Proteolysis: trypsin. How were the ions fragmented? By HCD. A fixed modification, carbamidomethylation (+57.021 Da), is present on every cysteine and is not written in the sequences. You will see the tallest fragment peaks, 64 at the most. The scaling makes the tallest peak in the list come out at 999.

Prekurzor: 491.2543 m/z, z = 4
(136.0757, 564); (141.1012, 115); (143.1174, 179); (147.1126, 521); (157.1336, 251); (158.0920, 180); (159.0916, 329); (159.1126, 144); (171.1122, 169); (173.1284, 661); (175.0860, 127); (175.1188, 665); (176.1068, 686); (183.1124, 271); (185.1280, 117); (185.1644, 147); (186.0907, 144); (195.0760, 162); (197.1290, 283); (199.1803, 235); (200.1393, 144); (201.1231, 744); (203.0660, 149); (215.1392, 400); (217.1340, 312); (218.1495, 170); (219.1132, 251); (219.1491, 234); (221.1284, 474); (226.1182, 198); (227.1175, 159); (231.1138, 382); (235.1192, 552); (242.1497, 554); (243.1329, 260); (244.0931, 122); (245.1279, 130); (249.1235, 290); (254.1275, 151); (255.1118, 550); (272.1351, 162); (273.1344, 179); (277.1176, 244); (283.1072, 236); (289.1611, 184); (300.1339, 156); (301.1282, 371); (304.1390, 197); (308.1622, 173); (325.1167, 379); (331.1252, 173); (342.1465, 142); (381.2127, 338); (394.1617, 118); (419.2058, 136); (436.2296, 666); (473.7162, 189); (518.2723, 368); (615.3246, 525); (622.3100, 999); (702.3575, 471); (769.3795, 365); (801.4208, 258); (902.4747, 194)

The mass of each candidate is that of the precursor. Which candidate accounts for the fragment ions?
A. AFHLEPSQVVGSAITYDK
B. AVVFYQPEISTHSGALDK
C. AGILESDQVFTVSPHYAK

C, sequence AGILESDQVFTVSPHYAK. Counting the matched b and y ions gives 2 for A, 3 for B and 10 for C.

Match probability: 0.99
Fragment assignments: 136.0757: imm(Y) | 147.1126: y1 | 200.1393: y2-H2O | 201.1231: y2-NH3 | 218.1495: y2 | 242.1497: b3 | 308.1622: y5^2+ | 331.1252: internal SDQ | 381.2127: y3 | 518.2723: y4 | 615.3246: y5 | 702.3575: y6 | 801.4208: y7 | 902.4747: y8